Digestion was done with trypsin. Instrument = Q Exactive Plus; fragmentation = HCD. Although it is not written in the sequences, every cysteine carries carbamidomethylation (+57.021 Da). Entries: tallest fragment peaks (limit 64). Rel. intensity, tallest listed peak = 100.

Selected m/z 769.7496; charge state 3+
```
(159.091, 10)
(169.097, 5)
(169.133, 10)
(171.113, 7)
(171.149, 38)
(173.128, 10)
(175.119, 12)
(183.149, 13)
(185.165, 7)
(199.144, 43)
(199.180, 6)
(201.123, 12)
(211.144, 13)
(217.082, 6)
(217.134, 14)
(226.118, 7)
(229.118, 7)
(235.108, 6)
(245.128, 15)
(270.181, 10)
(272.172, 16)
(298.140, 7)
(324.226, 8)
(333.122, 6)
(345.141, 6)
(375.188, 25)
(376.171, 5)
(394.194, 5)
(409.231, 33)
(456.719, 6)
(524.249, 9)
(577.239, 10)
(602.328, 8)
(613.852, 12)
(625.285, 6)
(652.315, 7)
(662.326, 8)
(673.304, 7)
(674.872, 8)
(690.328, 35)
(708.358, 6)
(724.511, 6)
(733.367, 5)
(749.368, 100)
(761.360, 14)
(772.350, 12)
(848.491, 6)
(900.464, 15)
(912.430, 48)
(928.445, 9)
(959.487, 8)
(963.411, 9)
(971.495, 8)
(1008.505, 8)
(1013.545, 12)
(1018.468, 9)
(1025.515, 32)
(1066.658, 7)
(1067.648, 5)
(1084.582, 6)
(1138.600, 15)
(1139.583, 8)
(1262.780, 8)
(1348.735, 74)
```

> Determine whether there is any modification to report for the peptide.
No reportable modification.

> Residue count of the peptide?
Its length is 20 residues.

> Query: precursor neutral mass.
Mass (neutral) 2306.227 Da, computed as (m/z − 1.00728) × 3.

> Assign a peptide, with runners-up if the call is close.
VVAPFMSNIPLLLYPQDHPR, near certain, 99%

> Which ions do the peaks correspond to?
175.119 is y1, 272.172 is y2, 409.231 is y3, 652.315 is y5, 749.368 is y6, 375.188 is y6++, 912.430 is y7, 456.719 is y7++, 1025.515 is y8, 1138.600 is y9, 1348.735 is y11, 674.872 is y11++, 199.144 is b2, 270.181 is b3, 171.149 is a2, 169.097 is AP internal, 171.113 is VA internal, 183.149 is IP-CO internal, 211.144 is IP internal, 217.134 is PF-CO internal, 226.118 is PQ internal, 245.128 is PF internal, 324.226 is IPL internal, 333.122 is MSN internal, 376.171 is PFM internal, 577.239 is PFMSN internal, 690.328 is PFMSNI internal